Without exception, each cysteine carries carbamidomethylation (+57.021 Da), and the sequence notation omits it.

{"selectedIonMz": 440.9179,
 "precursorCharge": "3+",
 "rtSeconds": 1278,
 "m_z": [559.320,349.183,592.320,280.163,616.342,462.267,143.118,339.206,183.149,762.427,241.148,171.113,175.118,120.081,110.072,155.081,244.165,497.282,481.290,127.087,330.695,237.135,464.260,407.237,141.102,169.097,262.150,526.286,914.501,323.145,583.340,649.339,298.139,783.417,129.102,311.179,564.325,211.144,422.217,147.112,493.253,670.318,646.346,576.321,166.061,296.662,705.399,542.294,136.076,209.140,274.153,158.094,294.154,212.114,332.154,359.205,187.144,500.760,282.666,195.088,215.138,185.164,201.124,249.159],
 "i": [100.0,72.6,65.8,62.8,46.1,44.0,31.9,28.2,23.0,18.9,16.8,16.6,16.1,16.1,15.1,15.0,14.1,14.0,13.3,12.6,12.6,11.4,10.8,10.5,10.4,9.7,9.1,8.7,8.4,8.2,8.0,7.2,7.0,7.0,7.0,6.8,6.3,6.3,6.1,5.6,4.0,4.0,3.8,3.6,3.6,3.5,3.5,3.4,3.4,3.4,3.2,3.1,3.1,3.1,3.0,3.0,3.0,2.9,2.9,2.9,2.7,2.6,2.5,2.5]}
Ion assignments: 175.118: y1, 262.150: y2, 349.183: y3, 462.267: y4, 559.320: y5, 280.163: y5(2+), 616.342: y6, 914.501: y9, 526.286: y10(2+), 171.113: b2, 407.237: b4, 464.260: b5, 592.320: b6, 296.662: b6(2+), 705.399: b7, 762.427: b8, 158.094: y1-NH3, 332.154: y3-NH3, 542.294: y5-NH3, 143.118: a2, 564.325: a6, 127.087: int GP-CO, 155.081: int GP, 183.149: int PI-CO, 195.088: int HG, 201.124: int IS, 209.140: int VH-CO, 211.144: int PI, 237.135: int VH, 294.154: int VHG, 323.145: int HGQ, 422.217: int VHGQ, 110.072: immonium H
Candidate sequences:
1) AVVHGQIGPISSR (0.99)
Modifications: none; Elemental formula: C57H97N19O17; Calculated monoisotopic mass: 1319.7310 Da; Precursor error: +0.7 ppm; Backbone bonds with an ion: 11 of 12; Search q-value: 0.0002; Protein match: MD-2-related lipid-recognition domain-containing protein (PSYICH_LOCUS3732, A0A9P0G5H9); Species: Psylliodes chrysocephalus; Residues the ladder does not order: A1-V2

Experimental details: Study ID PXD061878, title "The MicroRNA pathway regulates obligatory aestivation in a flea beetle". The sample originates from Psylliodes chrysocephalus. Conditions of this sample: material: whole body, adult females (pool of 4). enzyme=trypsin. These are HCD spectra acquired on Q Exactive.